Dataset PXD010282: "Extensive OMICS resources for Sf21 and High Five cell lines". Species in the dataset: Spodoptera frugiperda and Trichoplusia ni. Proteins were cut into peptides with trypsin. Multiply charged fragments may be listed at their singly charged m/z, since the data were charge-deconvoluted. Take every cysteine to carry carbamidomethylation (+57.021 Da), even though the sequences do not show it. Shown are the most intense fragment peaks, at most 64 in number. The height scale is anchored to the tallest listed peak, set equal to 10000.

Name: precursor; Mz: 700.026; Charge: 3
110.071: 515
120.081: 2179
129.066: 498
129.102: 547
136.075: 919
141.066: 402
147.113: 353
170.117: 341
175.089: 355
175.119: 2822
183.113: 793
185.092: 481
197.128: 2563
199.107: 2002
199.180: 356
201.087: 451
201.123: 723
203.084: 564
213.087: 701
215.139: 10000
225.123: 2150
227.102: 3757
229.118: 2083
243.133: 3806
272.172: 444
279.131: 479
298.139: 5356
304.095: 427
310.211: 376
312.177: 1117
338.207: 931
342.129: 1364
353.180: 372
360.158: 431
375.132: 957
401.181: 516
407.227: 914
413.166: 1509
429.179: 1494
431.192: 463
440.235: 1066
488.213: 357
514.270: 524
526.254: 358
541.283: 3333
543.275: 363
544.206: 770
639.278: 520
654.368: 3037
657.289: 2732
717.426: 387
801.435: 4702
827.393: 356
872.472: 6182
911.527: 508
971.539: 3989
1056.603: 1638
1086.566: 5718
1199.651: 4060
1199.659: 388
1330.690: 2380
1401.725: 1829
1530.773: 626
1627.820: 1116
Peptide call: ELLDPEAMLDVAFLTQHR
Match probability: 0.99
Could also be: -
Chemical formula: C93H148N24O29S | Monoisotopic mass: 2097.0565 Da | Bond coverage: 15 of 17 | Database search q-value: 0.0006 | Residues the ladder does not order: E1-L2, L3-D4
Assigned peaks: 215.139 -> a2; 872.472 -> y7; 1086.566 -> y9; 298.139 -> int. PEA; 801.435 -> y6; 1199.651 -> y10; 971.539 -> y8; 243.133 -> b2; 227.102 -> int. PE; 541.283 -> y4; 654.368 -> y5; 175.119 -> y1; 657.289 -> int. PEAMLD; 1330.690 -> y11; 120.081 -> immonium F; 225.123 -> b2-H2O; 229.118 -> int. LD; 199.107 -> int. PE-CO; 1401.725 -> y12; 413.166 -> int. DPEA; 429.179 -> int. PEAM; 342.129 -> int. DPE; 312.177 -> y2; 1627.820 -> y14; 440.235 -> y3; 338.207 -> b3-H2O; 201.123 -> int. LD-CO; 213.087 -> int. DP; 1530.773 -> y13; 203.084 -> int. AM; 110.071 -> immonium H; 185.092 -> int. DP-CO; 431.192 -> int. AMLD; 201.087 -> int. EA; 360.158 -> int. MLD; 175.089 -> int. AM-CO